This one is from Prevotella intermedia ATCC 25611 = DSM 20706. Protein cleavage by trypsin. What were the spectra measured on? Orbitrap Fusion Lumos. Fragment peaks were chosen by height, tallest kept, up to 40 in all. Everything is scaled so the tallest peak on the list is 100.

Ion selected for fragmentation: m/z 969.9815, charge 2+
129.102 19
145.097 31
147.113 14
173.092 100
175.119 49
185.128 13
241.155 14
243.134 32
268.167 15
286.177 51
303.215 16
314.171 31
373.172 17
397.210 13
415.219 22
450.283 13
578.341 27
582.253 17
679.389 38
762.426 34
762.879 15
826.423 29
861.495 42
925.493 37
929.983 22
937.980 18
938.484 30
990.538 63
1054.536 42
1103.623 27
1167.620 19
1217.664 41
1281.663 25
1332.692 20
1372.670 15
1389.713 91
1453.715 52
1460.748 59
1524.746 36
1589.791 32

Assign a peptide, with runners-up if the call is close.
TALEAGDNLEVM[+15.9949]TQFKR
Match confidence: 99%
Competing matches: nothing close

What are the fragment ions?
145.097: a2 | 173.092: b2 | 175.119: y1 | 185.128: int. AL | 243.134: int. LE | 268.167: b3-H2O | 286.177: b3 | 303.215: y2 | 314.171: int. ALE | 397.210: b4-H2O | 415.219: b4 | 450.283: y3 | 578.341: y4 | 679.389: y5 | 762.426: y6-CH4SO | 762.879: y13 2+ | 826.423: y6 | 861.495: y7-CH4SO | 925.493: y7 | 937.980: precursor-CH4SO 2+ | 938.484: precursor-CH4SO 2+ 13C | 990.538: y8-CH4SO | 1054.536: y8 | 1103.623: y9-CH4SO | 1167.620: y9 | 1217.664: y10-CH4SO | 1281.663: y10 | 1332.692: y11-CH4SO | 1389.713: y12-CH4SO | 1453.715: y12 | 1460.748: y13-CH4SO | 1524.746: y13 | 1589.791: y14-CH4SO

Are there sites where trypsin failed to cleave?
The number of missed sites is 1: after K16.

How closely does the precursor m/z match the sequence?
The m/z should be 969.9831 in theory, so the error is -1.7 ppm.